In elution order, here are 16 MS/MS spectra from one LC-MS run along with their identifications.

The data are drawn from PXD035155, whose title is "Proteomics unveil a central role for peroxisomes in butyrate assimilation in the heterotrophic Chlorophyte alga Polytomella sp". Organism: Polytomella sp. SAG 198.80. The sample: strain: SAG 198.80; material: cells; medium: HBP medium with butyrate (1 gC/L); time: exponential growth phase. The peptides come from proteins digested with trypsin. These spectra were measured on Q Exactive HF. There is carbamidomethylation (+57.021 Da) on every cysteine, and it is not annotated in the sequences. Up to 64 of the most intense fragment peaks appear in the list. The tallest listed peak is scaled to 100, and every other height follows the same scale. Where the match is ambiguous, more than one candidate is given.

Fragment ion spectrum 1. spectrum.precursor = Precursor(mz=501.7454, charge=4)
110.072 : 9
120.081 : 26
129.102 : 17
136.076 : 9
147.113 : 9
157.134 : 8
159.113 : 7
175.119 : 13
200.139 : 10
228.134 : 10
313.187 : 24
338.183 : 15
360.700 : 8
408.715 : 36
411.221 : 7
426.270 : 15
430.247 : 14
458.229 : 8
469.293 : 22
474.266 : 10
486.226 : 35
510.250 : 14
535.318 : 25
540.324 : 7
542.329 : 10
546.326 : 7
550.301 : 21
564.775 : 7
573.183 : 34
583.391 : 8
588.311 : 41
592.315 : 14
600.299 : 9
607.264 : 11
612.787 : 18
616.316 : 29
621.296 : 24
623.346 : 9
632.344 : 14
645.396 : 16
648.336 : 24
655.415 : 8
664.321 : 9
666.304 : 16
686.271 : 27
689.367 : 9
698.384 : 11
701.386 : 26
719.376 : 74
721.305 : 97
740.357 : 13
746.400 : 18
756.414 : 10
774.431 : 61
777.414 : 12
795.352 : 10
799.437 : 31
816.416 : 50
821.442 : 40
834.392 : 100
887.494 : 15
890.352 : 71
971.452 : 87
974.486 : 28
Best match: GKIDAMFNGVHINSTEDR, good
Modifications: none
Molecular formula: C84H134N26O29S
Calculated mass: 2002.9531 Da
Ion assignments: {"immonium H": 110.072, "immonium F": 120.081, "y1": 175.119, "y8++": 486.226, "y5": 607.264, "y11-NH3++": 612.787, "b6": 616.316, "y11++": 621.296, "y6": 721.305, "y7": 834.392, "y8": 971.452}

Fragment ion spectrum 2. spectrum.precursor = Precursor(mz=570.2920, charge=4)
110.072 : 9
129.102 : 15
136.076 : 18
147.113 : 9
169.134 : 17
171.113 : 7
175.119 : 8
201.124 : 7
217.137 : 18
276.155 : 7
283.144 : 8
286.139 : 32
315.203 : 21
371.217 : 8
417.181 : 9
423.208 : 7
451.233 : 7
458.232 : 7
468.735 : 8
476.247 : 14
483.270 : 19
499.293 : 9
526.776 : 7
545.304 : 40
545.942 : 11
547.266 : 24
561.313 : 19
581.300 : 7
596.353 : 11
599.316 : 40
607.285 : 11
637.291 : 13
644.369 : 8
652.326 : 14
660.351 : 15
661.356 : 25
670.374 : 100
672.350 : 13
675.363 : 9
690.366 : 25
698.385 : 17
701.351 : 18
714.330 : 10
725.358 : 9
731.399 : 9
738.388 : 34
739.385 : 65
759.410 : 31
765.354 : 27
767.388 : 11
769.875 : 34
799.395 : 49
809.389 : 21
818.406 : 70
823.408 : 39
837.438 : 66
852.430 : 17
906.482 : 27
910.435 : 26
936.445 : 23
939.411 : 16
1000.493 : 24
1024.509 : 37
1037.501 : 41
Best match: IMGLDLPHGGHLTHGYYTPAK, good
Modifications: none
Molecular formula: C104H156N28O28S
Calculated mass: 2277.1365 Da
Ion assignments: {"immonium H": 110.072, "y1-H2O": 129.102, "immonium Y": 136.076, "y1": 147.113, "y2-NH3": 201.124, "a2": 217.137, "int GLD": 286.139, "y3": 315.203, "int MGLD": 417.181, "y8++": 468.735, "y15+++": 545.942, "y5-H2O": 561.313, "y13++": 701.351, "y6-NH3": 725.358, "y14++": 769.875, "y7": 799.395, "y15-H2O++": 809.389, "y15++": 818.406, "y8": 936.445, "y9": 1037.501}

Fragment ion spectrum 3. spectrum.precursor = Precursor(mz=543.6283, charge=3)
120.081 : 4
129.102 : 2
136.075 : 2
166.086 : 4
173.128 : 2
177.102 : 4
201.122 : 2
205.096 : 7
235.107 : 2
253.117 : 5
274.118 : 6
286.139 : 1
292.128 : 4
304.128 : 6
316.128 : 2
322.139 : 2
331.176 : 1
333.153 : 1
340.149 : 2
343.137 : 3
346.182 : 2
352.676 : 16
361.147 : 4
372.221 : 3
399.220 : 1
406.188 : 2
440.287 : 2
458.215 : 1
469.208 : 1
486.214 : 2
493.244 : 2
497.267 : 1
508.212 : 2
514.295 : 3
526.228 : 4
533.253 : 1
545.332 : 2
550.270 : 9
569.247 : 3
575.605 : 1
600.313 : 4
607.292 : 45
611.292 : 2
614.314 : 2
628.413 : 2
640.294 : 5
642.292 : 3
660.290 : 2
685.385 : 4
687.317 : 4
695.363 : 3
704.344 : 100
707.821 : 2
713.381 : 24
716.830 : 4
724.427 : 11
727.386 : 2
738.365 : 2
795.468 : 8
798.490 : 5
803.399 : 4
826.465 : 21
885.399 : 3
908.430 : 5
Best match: VKEADGILVPGGFGNR, good
Modifications: none
Molecular formula: C72H117N21O22
Calculated mass: 1627.8682 Da
Ion assignments: {"immonium F": 120.081, "int GF-CO": 177.102, "int GF": 205.096, "int DGI": 286.139, "y3": 346.182, "y7++": 352.676, "int DGIL": 399.220, "y5": 550.270, "y6": 607.292, "a7": 685.385, "y7-NH3": 687.317, "b7-H2O": 695.363, "y7": 704.344, "b7": 713.381, "b8": 826.465}

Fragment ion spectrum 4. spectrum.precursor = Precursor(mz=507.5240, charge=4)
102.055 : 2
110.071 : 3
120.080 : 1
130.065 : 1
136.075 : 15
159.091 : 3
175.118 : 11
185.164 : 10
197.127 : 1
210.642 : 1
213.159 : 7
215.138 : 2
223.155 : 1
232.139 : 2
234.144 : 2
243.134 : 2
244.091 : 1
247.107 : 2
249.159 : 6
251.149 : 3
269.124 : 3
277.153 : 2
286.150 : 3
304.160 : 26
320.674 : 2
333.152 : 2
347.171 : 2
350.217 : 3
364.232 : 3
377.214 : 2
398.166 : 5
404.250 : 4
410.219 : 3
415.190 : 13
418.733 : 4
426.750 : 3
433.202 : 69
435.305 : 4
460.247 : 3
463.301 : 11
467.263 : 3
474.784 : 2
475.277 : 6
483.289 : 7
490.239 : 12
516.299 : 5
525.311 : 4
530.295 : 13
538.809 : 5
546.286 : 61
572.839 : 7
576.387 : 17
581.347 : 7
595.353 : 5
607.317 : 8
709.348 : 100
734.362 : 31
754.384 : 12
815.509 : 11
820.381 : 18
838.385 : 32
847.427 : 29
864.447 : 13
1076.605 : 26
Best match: IVLHLKEDQLEYLEER, firm
Modifications: none
Molecular formula: C91H147N23O29
Calculated mass: 2026.0735 Da
Ion assignments: {"immonium E": 102.055, "immonium H": 110.071, "immonium Y": 136.075, "y1": 175.118, "a2": 185.164, "b2": 213.159, "int LE-CO": 215.138, "int LH-CO": 223.155, "int LE": 243.134, "int DQ": 244.091, "int YL-CO": 249.159, "int LH": 251.149, "int YL": 277.153, "y2-H2O": 286.150, "y2": 304.160, "int VLH": 350.217, "int LHL": 364.232, "y3-H2O": 415.190, "y3": 433.202, "a4": 435.305, "b4": 463.301, "b9-NH3++": 530.295, "b9++": 538.809, "y4": 546.286, "b5": 576.387, "b10++": 595.353, "y5": 709.348, "b7-H2O": 815.509, "y6-H2O": 820.381, "y6": 838.385, "b9": 1076.605}

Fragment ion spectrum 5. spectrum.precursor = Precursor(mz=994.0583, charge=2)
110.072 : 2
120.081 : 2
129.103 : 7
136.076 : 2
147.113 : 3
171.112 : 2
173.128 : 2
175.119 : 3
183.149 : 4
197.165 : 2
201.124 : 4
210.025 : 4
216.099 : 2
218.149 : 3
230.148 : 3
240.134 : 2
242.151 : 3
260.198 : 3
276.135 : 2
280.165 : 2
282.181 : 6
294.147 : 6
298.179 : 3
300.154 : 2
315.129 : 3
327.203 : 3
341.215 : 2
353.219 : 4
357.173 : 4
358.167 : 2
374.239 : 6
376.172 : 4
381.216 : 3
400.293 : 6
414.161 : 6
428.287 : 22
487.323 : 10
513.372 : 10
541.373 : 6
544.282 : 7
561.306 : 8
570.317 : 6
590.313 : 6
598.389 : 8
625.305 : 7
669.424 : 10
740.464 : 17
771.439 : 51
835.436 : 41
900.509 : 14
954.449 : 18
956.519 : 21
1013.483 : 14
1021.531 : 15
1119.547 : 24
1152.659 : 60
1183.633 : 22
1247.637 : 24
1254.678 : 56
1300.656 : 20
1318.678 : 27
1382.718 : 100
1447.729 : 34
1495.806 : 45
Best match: KVTVLGAAGGIGQPLSMLM[+15.9949]K, good
Modifications: oxidation on M19
Molecular formula: C87H155N23O25S2
Calculated mass: 1986.1006 Da
Ion assignments: {"y1-H2O": 129.103, "y1": 147.113, "y2-CH4SO": 230.148, "y2-H2O": 276.135, "y2": 294.147, "int VLGA": 341.215, "a4": 400.293, "b4": 428.287, "a5": 513.372, "b5": 541.373, "y5-CH4SO": 561.306, "b6": 598.389, "y5": 625.305, "b7": 669.424, "b8": 740.464, "y7-CH4SO": 771.439, "y7": 835.436, "y9-CH4SO": 956.519, "b13": 1152.659, "y12": 1247.637, "y13-CH4SO": 1254.678, "y13-H2O": 1300.656, "y13": 1318.678}

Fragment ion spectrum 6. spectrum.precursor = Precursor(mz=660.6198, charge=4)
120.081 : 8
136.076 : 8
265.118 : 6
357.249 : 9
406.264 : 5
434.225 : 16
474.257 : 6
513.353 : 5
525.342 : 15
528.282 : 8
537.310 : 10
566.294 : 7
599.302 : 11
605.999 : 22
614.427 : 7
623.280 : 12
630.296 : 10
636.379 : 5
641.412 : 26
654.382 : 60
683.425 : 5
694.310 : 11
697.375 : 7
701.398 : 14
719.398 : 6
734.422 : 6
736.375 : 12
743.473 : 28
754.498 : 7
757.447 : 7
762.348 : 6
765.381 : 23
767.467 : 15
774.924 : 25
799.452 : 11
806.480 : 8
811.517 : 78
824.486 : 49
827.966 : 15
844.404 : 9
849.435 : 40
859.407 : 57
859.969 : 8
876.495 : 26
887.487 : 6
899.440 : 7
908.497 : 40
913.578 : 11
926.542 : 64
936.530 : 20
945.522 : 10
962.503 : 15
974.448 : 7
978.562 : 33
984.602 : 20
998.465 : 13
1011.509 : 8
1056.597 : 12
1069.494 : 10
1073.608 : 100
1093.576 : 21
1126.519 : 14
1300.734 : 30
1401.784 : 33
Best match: KPLSVELGPGIM[+15.9949]TNIFDGIQRPLK, firm
Modifications: oxidation on M12
Molecular formula: C119H199N31O34S
Calculated mass: 2638.4516 Da
Ion assignments: {"immonium F": 120.081, "y3": 357.249, "y7++": 406.264, "y4": 513.353, "b5": 525.342, "y9++": 537.310, "y16+++": 605.999, "int PGIM[+15.9949]TN": 630.296, "b6-H2O": 636.379, "y5": 641.412, "b6": 654.382, "y12++": 701.398, "y6": 754.498, "b7": 767.467, "y13++": 774.924, "b8-H2O": 806.480, "y7": 811.517, "b8": 824.486, "y15-CH4SO++": 827.966, "y15++": 859.969, "y16-CH4SO++": 876.495, "y16++": 908.497, "y8": 926.542, "b10": 978.562, "y9-NH3": 1056.597, "y9": 1073.608, "y11": 1300.734, "y12": 1401.784}

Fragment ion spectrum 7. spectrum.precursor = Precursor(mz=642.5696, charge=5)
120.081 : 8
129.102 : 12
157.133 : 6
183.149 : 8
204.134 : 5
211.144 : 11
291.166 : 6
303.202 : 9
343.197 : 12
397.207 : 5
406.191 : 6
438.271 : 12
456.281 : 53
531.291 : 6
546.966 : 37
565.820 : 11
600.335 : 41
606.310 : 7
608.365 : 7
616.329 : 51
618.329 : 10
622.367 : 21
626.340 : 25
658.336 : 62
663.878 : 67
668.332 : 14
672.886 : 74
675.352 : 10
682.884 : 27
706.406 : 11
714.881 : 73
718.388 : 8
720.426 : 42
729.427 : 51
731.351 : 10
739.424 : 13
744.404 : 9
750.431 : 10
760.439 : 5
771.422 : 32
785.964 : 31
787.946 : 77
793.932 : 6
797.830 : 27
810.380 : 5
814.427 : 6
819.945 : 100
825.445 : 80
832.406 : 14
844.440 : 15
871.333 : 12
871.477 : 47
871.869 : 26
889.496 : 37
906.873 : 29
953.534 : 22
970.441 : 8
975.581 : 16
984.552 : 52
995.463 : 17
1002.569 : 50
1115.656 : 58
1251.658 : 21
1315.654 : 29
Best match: DVKIPVVGGHAGITILPLISQM[+15.9949]KPQPAEVGK, firm
Modifications: oxidation on M22
Molecular formula: C145H246N38O41S
Calculated mass: 3207.8053 Da
Ion assignments: {"y1-H2O": 129.102, "int IP-CO": 183.149, "y2": 204.134, "int IP": 211.144, "y3": 303.202, "b3": 343.197, "int PAEV": 397.207, "b4-H2O": 438.271, "b4": 456.281, "y15+++": 546.966, "b12++": 565.820, "y6": 600.335, "y11-NH3++": 606.310, "b13++": 622.367, "y12-CH4SO++": 626.340, "y12++": 658.336, "b14-H2O++": 663.878, "b14++": 672.886, "y13++": 714.881, "b15-H2O++": 720.426, "b15++": 729.427, "y14-CH4SO++": 739.424, "y14++": 771.422, "b16++": 785.964, "y15-CH4SO++": 787.946, "y15++": 819.945, "y8": 825.445, "y9": 953.534, "b10-H2O": 984.552, "b10": 1002.569, "y12": 1315.654}

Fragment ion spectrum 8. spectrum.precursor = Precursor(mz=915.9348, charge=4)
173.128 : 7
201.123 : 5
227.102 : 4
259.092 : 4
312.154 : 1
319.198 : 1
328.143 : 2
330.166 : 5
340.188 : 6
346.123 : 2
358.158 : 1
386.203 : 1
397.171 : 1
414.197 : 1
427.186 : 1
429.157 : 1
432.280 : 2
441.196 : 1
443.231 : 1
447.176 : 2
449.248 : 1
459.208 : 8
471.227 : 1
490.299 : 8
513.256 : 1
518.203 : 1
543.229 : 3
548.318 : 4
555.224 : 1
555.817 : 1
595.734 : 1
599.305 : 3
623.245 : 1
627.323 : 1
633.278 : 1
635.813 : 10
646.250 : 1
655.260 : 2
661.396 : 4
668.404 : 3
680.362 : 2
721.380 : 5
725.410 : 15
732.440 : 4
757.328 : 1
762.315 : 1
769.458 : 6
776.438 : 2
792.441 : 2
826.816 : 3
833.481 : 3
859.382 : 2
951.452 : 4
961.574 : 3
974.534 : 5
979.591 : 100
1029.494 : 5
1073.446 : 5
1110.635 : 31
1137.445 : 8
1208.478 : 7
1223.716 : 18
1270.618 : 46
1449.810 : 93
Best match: SLEEVGAGDQGHM[+15.9949]FGYATDETPELMPLTHVLATK, good
Modifications: oxidation on M13
Molecular formula: C159H246N40O55S2
Calculated mass: 3659.7124 Da
Ion assignments: {"a2": 173.128, "b2": 201.123, "int PE": 227.102, "int EE": 259.092, "b3-H2O": 312.154, "y3": 319.198, "b3": 330.166, "int PEL": 340.188, "int TDE": 346.123, "int EEV": 358.158, "y4": 432.280, "b4-H2O": 441.196, "int MPLT": 443.231, "int PLTH": 449.248, "b4": 459.208, "int PELM": 471.227, "y9++": 490.299, "int PLTHV": 548.318, "y10++": 555.817, "y6": 668.404, "y13++": 725.410, "b15-H2O++": 757.328, "y7": 769.458, "y9-H2O": 961.574, "y9": 979.591, "y10": 1110.635, "y11": 1223.716, "y13": 1449.810}

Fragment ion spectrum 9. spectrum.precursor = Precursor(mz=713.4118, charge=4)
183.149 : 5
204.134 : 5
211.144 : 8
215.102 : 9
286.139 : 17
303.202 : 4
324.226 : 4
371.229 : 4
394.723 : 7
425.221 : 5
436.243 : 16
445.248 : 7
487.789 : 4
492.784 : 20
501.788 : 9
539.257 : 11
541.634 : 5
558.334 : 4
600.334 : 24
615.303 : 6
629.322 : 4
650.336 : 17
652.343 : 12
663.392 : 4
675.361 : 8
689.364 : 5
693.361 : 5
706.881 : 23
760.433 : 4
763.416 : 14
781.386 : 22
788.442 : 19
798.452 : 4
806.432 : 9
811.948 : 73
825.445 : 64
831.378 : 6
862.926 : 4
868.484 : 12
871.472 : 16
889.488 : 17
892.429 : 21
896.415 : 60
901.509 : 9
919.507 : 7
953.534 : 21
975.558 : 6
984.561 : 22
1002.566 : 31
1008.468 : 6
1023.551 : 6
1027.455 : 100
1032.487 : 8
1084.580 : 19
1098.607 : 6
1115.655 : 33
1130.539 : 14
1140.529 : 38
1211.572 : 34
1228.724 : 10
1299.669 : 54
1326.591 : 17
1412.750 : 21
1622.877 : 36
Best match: IPVVGGHAGITILPLISQMKPQPAEVGK, firm
Modifications: none
Molecular formula: C130H220N34O35S
Calculated mass: 2849.6201 Da
Ion assignments: {"a2": 183.149, "y2": 204.134, "b2": 211.144, "int EVG": 286.139, "y3": 303.202, "int ILP": 324.226, "b9++": 394.723, "b11-H2O++": 492.784, "b11++": 501.788, "y15+++": 541.634, "b12++": 558.334, "y6": 600.334, "y12++": 650.336, "b14++": 663.392, "y13++": 706.881, "y14++": 763.416, "b9": 788.442, "y15++": 811.948, "y8": 825.445, "y16++": 868.484, "y9": 953.534, "y18++": 975.558, "b11-H2O": 984.561, "b11": 1002.566, "y10": 1084.580, "b12": 1115.655, "b13": 1228.724, "y12": 1299.669, "y13": 1412.750, "y15": 1622.877}

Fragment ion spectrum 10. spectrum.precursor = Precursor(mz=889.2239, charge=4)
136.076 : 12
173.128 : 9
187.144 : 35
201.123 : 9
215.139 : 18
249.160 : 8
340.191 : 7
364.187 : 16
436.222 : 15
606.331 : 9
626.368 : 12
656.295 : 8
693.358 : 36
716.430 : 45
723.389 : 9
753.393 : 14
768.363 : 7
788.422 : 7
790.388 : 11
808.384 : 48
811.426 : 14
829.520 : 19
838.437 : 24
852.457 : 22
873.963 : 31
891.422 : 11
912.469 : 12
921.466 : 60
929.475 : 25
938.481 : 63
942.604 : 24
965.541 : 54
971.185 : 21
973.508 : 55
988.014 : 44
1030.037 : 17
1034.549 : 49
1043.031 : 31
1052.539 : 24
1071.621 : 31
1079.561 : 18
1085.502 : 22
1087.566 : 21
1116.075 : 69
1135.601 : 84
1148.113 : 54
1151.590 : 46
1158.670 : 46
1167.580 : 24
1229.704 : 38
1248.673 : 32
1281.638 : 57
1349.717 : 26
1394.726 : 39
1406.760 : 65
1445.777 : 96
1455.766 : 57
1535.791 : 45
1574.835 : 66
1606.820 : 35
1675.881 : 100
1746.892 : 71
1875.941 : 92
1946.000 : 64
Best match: TLLDSNPELYIHVIPNKAEGTLTLIDSGIGMTK, firm
Modifications: none
Molecular formula: C158H261N39O51S
Calculated mass: 3552.8749 Da
Ion assignments: {"immonium Y": 136.076, "a2": 187.144, "b2": 215.139, "y4": 436.222, "y6": 606.331, "y7": 693.358, "int PELYIH": 753.393, "y8-H2O": 790.388, "y8": 808.384, "y9": 921.466, "b17-H2O++": 965.541, "y19++": 973.508, "y20++": 1030.037, "y10": 1034.549, "y11": 1135.601, "y22++": 1148.113, "y32+++": 1151.590, "y12": 1248.673, "y13": 1349.717, "y14": 1406.760, "y27++": 1455.766, "y15": 1535.791, "y16": 1606.820, "y19": 1946.000}

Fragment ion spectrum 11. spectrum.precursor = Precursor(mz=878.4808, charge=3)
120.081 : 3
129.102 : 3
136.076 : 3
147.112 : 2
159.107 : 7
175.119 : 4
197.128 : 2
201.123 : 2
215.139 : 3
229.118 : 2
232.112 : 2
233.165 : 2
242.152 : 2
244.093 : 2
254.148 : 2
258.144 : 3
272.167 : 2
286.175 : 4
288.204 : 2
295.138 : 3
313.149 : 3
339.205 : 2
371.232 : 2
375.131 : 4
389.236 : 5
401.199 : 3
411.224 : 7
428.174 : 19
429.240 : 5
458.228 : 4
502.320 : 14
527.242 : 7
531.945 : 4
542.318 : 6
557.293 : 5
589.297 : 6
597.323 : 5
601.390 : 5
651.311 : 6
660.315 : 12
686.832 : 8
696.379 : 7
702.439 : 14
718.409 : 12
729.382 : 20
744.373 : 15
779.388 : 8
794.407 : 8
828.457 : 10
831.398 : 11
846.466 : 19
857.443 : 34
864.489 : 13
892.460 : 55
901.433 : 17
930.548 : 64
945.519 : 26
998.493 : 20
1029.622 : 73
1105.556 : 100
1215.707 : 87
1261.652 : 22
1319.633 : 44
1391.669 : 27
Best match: LTGM[+15.9949]AFRVPTNDVSVVDLTVLLEK, good
Modifications: oxidation on M4
Molecular formula: C117H197N29O37S
Calculated mass: 2632.4146 Da
Ion assignments: {"immonium F": 120.081, "y1-H2O": 129.102, "y1": 147.112, "b2-H2O": 197.128, "int TV": 201.123, "b2": 215.139, "int DL": 229.118, "b3-H2O": 254.148, "y2-H2O": 258.144, "int VSV": 286.175, "int PTN-H2O": 295.138, "int PTN": 313.149, "y3-H2O": 371.232, "y3": 389.236, "int DVSV": 401.199, "int PTND": 428.174, "y4": 502.320, "int PTNDV": 527.242, "y5": 601.390, "b12-H2O++": 651.311, "b12++": 660.315, "y6": 702.439, "b14-H2O++": 744.373, "b15-NH3++": 794.407, "b8": 892.460, "b17-NH3++": 901.433, "y8": 930.548, "y9": 1029.622, "y11": 1215.707, "b12": 1319.633}

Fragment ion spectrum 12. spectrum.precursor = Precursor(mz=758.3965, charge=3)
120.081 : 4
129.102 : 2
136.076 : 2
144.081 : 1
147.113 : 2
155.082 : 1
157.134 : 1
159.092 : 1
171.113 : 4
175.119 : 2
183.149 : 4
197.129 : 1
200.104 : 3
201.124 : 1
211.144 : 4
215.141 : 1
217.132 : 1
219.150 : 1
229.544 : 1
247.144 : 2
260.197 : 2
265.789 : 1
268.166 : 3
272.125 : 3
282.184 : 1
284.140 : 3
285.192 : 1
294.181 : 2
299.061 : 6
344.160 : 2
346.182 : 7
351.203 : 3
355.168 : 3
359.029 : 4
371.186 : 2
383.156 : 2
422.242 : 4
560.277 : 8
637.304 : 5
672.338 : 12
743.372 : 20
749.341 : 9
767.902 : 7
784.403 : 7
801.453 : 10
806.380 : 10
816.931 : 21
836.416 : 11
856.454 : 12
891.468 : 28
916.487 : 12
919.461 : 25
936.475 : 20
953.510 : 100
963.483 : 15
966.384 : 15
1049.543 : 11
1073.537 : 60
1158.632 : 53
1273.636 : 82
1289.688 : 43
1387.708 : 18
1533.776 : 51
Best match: VAAQDGVVFIDEIDKIVDGNR, firm
Modifications: none
Molecular formula: C99H161N27O34
Calculated mass: 2272.1699 Da
Ion assignments: {"immonium F": 120.081, "b2": 171.113, "y1": 175.119, "y5-NH3++": 272.125, "y3": 346.182, "y5": 560.277, "y7": 801.453, "y14++": 816.931, "y8": 916.487, "y10": 1158.632, "y11": 1273.636, "y13": 1533.776}

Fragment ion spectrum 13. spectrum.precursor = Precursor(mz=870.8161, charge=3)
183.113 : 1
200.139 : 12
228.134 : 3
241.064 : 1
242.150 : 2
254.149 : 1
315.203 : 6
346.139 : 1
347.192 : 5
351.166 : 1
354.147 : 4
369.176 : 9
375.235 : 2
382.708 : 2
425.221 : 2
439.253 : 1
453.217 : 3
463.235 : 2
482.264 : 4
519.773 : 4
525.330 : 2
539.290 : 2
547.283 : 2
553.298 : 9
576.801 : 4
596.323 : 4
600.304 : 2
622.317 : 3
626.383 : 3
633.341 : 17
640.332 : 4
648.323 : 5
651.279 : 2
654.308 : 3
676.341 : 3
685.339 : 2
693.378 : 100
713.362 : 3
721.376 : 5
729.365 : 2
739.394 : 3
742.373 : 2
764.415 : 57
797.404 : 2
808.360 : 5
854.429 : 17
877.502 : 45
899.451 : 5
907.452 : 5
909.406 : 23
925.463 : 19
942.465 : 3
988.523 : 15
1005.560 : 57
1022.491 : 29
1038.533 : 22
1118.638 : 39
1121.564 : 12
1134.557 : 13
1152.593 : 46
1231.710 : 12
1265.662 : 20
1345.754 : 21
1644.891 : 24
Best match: NIPGVDLASVDALNLLQLAPGGHLGR, good
Modifications: none
Molecular formula: C115H192N34O35
Calculated mass: 2609.4289 Da
Ion assignments: {"a2": 200.139, "b2": 228.134, "int LQ": 242.150, "int PGV": 254.149, "y7++": 347.192, "int PGVD": 369.176, "y8++": 382.708, "y9++": 439.253, "int PGVDLA": 553.298, "y6": 596.323, "y7-NH3": 676.341, "y7": 693.378, "y8": 764.415, "y9": 877.502, "y10-NH3": 988.523, "y10": 1005.560, "y11": 1118.638, "b12-H2O": 1134.557, "b12": 1152.593, "y12": 1231.710, "b13": 1265.662, "y13": 1345.754, "y16": 1644.891}

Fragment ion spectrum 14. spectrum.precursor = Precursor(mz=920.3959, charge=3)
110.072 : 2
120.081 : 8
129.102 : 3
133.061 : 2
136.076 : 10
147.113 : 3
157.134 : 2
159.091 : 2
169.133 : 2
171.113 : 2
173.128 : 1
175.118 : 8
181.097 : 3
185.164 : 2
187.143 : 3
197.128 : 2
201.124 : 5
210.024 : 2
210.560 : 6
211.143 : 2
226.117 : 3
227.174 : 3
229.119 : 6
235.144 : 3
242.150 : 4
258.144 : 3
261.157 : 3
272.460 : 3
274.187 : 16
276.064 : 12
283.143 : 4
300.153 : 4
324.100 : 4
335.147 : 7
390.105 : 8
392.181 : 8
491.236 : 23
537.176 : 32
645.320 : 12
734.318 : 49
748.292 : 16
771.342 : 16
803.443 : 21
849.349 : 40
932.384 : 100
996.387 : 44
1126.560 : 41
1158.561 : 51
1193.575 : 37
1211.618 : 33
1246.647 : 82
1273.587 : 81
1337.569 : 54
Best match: DCNFYVEYFALDLIM[+15.9949]DNEGVCR, good
Modifications: oxidation on M15
Molecular formula: C120H175N29O40S3
Calculated mass: 2758.1713 Da
Ion assignments: {"immonium F": 120.081, "immonium Y": 136.076, "y1": 175.118, "b2": 276.064, "int ALD": 300.153, "y2": 335.147, "b3": 390.105, "int YVE": 392.181, "y4": 491.236, "b4": 537.176, "y6": 734.318, "y7": 849.349, "y8-CH4SO": 932.384, "y8": 996.387, "y11": 1337.569}

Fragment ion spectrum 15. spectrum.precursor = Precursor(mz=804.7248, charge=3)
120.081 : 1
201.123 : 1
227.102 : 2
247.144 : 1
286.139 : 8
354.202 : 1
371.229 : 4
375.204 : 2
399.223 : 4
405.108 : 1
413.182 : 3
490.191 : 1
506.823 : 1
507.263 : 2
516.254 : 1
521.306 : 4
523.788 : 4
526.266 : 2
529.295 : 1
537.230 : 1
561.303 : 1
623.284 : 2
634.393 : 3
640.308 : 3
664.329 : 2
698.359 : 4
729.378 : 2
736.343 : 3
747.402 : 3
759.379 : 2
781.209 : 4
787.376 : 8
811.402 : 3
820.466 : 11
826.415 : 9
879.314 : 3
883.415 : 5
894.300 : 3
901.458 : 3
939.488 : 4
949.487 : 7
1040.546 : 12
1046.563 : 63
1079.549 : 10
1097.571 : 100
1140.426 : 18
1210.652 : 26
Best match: VFIM[+15.9949]DNCEDIIPEWLNFIK, good
Modifications: oxidation on M4
Molecular formula: C111H166N24O32S2
Calculated mass: 2411.1541 Da
Ion assignments: {"immonium F": 120.081, "b2": 247.144, "int LNF": 375.204, "int CED": 405.108, "int PEW": 413.182, "b4": 507.263, "y4": 521.306, "y8++": 523.788, "int IPEW": 526.266, "y5": 634.393, "int PEWLN": 640.308, "b6": 736.343, "int PEWLNF": 787.376, "y6": 820.466, "y8": 1046.563, "b9": 1140.426}
Apparently also in the isolation window: LGDLIGTLQQFFTR (2+, m/z 804.94): b3 286.139, b4 399.223, y5 698.359, y6 826.415, y8 1040.546, y9 1097.571, y10 1210.652

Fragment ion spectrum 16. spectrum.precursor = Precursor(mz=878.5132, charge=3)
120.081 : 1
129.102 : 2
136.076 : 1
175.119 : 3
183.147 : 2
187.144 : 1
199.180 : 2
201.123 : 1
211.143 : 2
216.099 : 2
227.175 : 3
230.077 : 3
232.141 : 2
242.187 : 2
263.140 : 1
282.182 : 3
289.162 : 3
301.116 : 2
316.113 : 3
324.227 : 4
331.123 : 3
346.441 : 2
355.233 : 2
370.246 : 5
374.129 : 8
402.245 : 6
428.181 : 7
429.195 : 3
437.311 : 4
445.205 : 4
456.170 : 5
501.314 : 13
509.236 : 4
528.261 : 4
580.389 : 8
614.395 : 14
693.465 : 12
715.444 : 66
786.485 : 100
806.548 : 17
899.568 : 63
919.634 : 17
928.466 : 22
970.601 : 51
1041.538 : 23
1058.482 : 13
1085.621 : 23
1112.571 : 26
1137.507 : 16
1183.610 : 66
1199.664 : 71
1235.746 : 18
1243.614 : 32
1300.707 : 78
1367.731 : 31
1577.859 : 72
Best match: LKQPLLIIAEDVTNDALATLVINR, firm
Modifications: none
Molecular formula: C118H205N31O36
Calculated mass: 2632.5164 Da
Ion assignments: {"y1": 175.119, "int LL-CO": 199.180, "int VT": 201.123, "int PL": 211.143, "int TN": 216.099, "int LL": 227.175, "int ND": 230.077, "b2": 242.187, "b5-NH3++": 282.182, "y2": 289.162, "int NDA": 301.116, "int AED": 316.113, "int PLL": 324.227, "int TND": 331.123, "b3": 370.246, "y3": 402.245, "int IAED": 429.195, "int PLLI": 437.311, "y4": 501.314, "b5": 580.389, "y5": 614.395, "b6": 693.465, "y6": 715.444, "y7": 786.485, "b7": 806.548, "y8": 899.568, "b8": 919.634, "y9": 970.601, "y10": 1085.621, "y11": 1199.664, "y12": 1300.707}